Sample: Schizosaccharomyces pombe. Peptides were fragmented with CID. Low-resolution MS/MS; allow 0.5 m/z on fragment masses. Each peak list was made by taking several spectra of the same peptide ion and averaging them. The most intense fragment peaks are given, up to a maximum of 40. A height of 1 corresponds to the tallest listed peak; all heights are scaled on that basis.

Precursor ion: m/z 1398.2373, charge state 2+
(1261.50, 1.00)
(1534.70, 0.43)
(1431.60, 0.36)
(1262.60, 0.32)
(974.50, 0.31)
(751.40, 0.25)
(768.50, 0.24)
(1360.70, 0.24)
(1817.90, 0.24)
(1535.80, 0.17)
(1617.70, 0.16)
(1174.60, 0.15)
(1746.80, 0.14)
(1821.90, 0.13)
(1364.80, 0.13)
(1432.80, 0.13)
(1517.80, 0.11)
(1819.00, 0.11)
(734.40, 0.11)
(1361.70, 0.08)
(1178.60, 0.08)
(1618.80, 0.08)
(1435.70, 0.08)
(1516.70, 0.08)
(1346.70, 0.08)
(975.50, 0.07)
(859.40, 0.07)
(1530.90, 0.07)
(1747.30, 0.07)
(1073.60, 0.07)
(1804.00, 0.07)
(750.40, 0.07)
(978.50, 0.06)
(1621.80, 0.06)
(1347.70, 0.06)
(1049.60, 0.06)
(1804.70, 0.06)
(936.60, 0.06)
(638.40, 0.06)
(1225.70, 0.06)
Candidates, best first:
1. ALNEINIPIAESVAVSTVDEALQAAEK: strong
Elemental formula: C121H203N31O44; Matched intensity: 91%; Backbone bonds with an ion: 12 of 26; Organism: Schizosaccharomyces pombe; Order not shown by the fragments: A1-I7, P8-I9, E20-K27
Marked peaks: 859.40 (y8); 974.50 (y9); 1073.60 (y10); 1174.60 (y11); 1261.50 (y12); 1360.70 (y13); 1431.60 (y14); 1530.90 (y15); 1617.70 (y16); 1746.80 (y17); 1817.90 (y18); 768.50 (b7); 978.50 (b9); 1049.60 (b10); 1178.60 (b11); 1364.80 (b13); 1435.70 (b14); 1534.70 (b15); 1621.80 (b16); 1821.90 (b18); 638.40 (b6-NH3); 750.40 (b7-H2O); 751.40 (b7-NH3); 1346.70 (b13-H2O); 1516.70 (b15-H2O); 1517.80 (b15-NH3); 1804.00 (b18-H2O); 975.50 (y9 isotope); 1262.60 (y12 isotope); 1361.70 (y13 isotope); 1535.80 (b15 isotope); 1618.80 (y16 isotope); 1819.00 (y18 isotope)